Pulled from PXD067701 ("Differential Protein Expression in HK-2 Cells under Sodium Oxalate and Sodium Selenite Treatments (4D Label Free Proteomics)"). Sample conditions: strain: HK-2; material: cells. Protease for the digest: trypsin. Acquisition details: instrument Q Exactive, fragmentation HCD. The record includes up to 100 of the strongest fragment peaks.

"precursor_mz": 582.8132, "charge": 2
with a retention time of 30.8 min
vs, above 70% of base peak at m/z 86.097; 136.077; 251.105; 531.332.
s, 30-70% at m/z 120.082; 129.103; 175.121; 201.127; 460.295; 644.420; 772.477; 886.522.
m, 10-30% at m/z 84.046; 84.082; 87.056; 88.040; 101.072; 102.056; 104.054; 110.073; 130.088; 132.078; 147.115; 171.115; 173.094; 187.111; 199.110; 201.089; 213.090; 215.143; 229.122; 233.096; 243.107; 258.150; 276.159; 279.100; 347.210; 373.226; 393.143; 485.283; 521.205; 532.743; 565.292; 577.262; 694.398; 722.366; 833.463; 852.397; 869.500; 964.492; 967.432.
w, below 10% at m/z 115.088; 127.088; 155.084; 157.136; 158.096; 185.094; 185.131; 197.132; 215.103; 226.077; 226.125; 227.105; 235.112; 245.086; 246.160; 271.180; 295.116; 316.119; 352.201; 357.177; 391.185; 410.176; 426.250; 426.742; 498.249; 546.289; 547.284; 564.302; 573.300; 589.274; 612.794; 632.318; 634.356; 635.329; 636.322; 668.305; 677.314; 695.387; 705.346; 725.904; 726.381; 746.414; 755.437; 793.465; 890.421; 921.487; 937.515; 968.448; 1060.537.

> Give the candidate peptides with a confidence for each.
DYNQLALTAR (confident)

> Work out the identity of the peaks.
  84.046 imm Q-NH3
  86.097 imm L/I
  87.056 imm N
  88.040 a1
  101.072 imm Q
  136.077 imm Y
  155.084 internal-TA-H2O
  157.136 internal-LA-CO
  158.096 y1-NH3
  173.094 internal-TA
  175.121 y1
  185.131 internal-LA
  197.132 internal-LT-H2O
  215.143 internal-LT
  246.160 y2
  251.105 a2
  279.100 b2
  347.210 y3
  393.143 b3
  460.295 y4
  521.205 b4
  531.332 y5
  644.420 y6
  772.477 y7
  869.500 y8-NH3
  886.522 y8

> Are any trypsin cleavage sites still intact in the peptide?
Missed sites: 0.